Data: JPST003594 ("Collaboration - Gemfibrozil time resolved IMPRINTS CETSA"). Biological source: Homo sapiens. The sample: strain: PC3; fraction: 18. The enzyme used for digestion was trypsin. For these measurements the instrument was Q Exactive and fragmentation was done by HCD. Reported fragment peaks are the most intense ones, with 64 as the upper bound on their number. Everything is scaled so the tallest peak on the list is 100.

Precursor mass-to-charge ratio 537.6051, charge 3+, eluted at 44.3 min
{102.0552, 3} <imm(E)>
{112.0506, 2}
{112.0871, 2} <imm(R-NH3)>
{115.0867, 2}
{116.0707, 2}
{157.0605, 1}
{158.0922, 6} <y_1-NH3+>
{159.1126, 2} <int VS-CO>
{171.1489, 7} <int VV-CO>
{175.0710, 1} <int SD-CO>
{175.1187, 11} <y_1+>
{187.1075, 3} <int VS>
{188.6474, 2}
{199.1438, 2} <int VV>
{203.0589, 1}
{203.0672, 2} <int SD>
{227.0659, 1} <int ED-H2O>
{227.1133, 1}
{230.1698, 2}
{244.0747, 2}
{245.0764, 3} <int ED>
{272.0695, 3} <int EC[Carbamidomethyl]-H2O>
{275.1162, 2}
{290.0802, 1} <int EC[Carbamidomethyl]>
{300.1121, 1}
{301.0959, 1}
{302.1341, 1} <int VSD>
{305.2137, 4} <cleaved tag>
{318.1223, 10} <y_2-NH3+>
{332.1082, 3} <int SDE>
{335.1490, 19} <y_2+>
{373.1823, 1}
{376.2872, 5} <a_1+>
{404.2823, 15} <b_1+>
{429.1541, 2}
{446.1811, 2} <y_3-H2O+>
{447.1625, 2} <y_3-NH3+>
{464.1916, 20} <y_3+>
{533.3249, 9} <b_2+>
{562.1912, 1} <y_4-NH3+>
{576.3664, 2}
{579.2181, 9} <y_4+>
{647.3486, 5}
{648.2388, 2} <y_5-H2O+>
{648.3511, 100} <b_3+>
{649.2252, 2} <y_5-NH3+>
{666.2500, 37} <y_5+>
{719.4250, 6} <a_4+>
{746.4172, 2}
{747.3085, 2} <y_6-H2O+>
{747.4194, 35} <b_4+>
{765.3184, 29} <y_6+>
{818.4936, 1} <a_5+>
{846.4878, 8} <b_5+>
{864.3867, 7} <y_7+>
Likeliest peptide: [TMTpro]-VEDVVVSDEC[Carbamidomethyl]R
Confidence in the match: confident
PTMs: a TMTpro tag on the N-terminus and carbamidomethylation on C10 | Calculated monoisotopic mass: 1609.7942 Da | Precursor mass error: -0.5 ppm | Cleavages seen: 10 of 10 | From protein: Glucosamine 6-phosphate N-acetyltransferase (GNPNAT1, Q96EK6) | Location: 119-129 | Neutral mass: 1609.793 Da | Residues the ladder does not order: none